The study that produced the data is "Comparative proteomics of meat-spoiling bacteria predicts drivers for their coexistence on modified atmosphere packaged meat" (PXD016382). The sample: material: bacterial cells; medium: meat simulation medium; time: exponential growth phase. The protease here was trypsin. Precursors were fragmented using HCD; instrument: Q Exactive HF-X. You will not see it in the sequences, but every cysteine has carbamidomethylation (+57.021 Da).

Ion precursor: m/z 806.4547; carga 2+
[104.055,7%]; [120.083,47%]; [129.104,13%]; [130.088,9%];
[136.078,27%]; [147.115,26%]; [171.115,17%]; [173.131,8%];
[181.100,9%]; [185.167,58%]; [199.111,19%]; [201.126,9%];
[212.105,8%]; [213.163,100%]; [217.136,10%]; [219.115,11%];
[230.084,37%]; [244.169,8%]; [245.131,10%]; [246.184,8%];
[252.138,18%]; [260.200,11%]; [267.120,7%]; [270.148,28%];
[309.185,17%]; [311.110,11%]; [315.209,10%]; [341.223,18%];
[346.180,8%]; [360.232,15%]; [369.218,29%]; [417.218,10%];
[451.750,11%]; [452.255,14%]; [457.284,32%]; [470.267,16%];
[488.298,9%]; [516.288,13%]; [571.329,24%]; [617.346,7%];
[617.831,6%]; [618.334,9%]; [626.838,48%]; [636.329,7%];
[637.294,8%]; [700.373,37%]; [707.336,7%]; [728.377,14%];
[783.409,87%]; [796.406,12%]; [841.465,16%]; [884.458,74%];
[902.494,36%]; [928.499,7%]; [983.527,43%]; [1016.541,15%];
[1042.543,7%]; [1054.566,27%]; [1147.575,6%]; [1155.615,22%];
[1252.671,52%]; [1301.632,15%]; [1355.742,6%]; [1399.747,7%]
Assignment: VIFPTAVTPDNPNVK - 99%
PTMs: none
Molecular formula: C74H118N18O22
Precursor mass error: +17.4 ppm
Matched intensity: 72%
Bond coverage: 12 of 14
Taxon: Carnobacterium maltaromaticum
Neutral mass: 1610.895 Da
Order taken from the database: V1-I2, P9-D10
Labelled peaks: 213.16 [b2]; 783.41 [y7]; 884.46 [y8]; 185.17 [a2]; 1252.67 [b12]; 626.84 [y12 2+]; 120.08 [F immonium]; 983.53 [y9]; 700.37 [y13 2+]; 457.28 [b4]; 369.22 [PTAV internal]; 270.15 [PTA internal]; 1054.57 [y10]; 147.12 [y1]; 571.33 [y5]; 1155.62 [b11]; 199.11 [PT internal]; 252.14 [PTA-H2O internal]; 171.12 [AV internal]; 470.27 [PTAVT internal]; 360.23 [b3]; 129.10 [y1-H2O]; 245.13 [FP internal]; 417.22 [FPTA internal]; 217.14 [FP-CO internal]; 201.13 [VT internal]; 181.10 [PT-H2O internal]; 618.33 [y12-H2O 2+ iso1]; 130.09 [y1-NH3]; 212.11 [NP internal]; 346.18 [FPT internal]; 173.13 [VT-CO internal]; 246.18 [y2]; 1399.75 [y13]; 617.83 [y12-H2O 2+]